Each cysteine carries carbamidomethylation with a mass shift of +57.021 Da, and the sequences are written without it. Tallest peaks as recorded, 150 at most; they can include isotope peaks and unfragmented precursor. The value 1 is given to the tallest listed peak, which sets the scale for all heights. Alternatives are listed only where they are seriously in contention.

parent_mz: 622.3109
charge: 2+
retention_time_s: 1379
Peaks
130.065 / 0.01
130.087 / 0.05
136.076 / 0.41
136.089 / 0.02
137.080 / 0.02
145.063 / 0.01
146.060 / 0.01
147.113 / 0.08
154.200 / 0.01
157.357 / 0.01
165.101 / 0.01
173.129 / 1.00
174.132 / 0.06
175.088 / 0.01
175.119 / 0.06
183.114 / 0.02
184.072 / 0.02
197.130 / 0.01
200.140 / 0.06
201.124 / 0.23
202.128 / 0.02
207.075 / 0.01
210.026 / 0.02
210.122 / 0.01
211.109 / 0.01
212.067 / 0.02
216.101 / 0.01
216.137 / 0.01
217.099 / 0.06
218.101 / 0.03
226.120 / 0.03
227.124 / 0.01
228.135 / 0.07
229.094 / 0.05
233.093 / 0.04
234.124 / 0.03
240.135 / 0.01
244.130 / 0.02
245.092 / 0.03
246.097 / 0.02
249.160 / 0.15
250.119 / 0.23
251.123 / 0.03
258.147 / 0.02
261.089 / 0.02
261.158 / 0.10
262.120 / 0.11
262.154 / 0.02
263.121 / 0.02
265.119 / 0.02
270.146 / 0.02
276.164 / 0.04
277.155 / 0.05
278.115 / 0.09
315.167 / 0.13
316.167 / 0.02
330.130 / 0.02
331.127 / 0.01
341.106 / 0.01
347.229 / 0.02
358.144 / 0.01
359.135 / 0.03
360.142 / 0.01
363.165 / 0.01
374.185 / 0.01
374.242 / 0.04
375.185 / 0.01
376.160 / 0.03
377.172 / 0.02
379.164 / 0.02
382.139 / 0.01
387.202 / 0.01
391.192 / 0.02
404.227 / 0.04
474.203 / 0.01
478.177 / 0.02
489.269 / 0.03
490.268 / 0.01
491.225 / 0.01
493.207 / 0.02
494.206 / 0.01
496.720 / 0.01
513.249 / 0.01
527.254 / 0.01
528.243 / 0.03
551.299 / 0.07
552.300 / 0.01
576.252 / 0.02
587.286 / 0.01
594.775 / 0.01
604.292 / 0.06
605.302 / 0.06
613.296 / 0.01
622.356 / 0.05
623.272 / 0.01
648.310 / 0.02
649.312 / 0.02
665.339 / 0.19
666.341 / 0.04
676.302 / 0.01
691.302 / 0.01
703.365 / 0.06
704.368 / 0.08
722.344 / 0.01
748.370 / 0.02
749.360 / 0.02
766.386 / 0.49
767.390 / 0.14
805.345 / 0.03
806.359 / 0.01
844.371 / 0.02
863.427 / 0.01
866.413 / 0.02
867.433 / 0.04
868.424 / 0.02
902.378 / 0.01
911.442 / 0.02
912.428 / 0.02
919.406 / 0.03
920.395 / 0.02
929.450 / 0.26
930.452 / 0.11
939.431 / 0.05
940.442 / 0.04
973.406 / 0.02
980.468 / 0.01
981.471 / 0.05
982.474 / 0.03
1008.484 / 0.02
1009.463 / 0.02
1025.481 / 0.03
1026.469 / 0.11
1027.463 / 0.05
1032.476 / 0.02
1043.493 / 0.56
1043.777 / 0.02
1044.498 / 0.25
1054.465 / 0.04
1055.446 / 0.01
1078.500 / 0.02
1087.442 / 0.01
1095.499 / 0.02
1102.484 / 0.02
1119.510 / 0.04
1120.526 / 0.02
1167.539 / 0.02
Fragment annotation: Imm-Y at 136.076, Imm-Y iso1 at 137.080, a2 at 173.129, a2 iso1 at 174.132, y1 at 175.119, b2-H2O at 183.114, internal IN-CO at 200.140, b2 at 201.124, b2 iso1 at 202.128, internal IN at 228.135, internal NF-CO at 234.124, internal NY-CO at 250.119, internal NY-CO iso1 at 251.123, internal NF at 262.120, internal NF iso1 at 263.121, internal YT at 265.119, internal NY at 278.115, b3 at 315.167, b3 iso1 at 316.167, internal TNF at 363.165, internal NYT at 379.164, y3-NH3 at 387.202, y3 at 404.227, internal TNFQ at 491.225, internal NYTN at 493.207, y8-H2O++ at 513.249, y4 at 551.299, y4 iso1 at 552.300, y5-NH3 at 648.310, y5-NH3 iso1 at 649.312, y5 at 665.339, y5 iso1 at 666.341, b6-NH3 at 676.302, y6-H2O at 748.370, y6-NH3 at 749.360, y6 at 766.386, y6 iso1 at 767.390, y7-H2O at 911.442, y7-NH3 at 912.428, y7 at 929.450, y7 iso1 at 930.452, y8-H2O at 1025.481, y8-NH3 at 1026.469, y8 at 1043.493, y8 iso1 at 1044.498
Putative IDs:
1. SINYTNFQTR (prob. 0.99)
Molecular formula: C54H82N16O18
Calculated mass: 1242.5993 Da
Bonds covered: 7 of 9
Measured neutral mass: 1242.607 Da
Order not fixed by the main ion series: S1-I2, Q8-T9
Probable co-eluting peptide: LYLNNESLNNYHDEK/3 at m/z 622.63, with y1 at 147.113, b2 at 277.155, y4 at 528.243, y5 at 691.302, y6 at 805.345, y8 at 1032.476, y9 at 1119.510

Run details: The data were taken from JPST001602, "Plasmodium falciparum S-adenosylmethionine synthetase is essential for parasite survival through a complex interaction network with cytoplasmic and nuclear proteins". The proteins were cleaved with trypsin. Spectra were acquired by HCD fragmentation.